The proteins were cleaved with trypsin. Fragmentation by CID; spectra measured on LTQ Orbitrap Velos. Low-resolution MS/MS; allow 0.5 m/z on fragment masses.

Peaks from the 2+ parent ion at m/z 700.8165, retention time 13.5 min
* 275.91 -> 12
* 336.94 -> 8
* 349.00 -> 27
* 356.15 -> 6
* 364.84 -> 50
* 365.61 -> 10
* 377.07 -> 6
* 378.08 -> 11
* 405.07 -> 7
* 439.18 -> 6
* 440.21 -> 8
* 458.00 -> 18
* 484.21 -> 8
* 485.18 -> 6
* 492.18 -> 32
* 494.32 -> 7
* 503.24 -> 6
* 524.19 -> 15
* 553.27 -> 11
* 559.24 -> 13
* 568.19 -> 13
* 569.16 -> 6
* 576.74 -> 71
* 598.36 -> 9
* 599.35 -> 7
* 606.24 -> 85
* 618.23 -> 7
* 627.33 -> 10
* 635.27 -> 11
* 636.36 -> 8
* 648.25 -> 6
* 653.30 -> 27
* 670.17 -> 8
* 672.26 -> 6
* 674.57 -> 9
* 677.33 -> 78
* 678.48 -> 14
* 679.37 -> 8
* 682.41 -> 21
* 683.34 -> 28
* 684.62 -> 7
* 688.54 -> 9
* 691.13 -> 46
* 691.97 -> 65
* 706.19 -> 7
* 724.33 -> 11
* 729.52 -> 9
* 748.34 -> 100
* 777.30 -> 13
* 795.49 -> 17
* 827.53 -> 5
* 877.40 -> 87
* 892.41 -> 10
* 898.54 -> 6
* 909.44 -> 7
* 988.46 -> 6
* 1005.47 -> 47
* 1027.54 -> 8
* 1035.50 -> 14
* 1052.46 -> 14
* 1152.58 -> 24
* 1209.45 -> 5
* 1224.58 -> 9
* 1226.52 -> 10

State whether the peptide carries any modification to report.
Yes - methylation on E9 and propionamide on C10.

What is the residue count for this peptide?
Residue count: 11.

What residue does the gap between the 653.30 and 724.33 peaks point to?
A residue mass of 71.04, that of alanine (A), matches the observed gap of 71.03.

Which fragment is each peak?
y7(2+) 439.18, y3 492.18, y8-18(2+) 494.32, y8(2+) 503.24, b4 524.19, y9(2+) 576.74, y4 606.24, y10(2+) 627.33, b5-18 635.27, b5 653.30, y5 677.33, y5 13C 678.48, prec-18(2+) 691.97, b6-18 706.19, b6 724.33, y6 748.34, b7-18 777.30, b7 795.49, y7 877.40, b8-17 892.41, b8 909.44, y8-17 988.46, y8 1005.47, b9-17 1035.50, b9 1052.46, y9 1152.58, b10-17 1209.45, b10 1226.52

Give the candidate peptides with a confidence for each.
1. FTFQEAANE(me)C(pam)R (confidence 90%)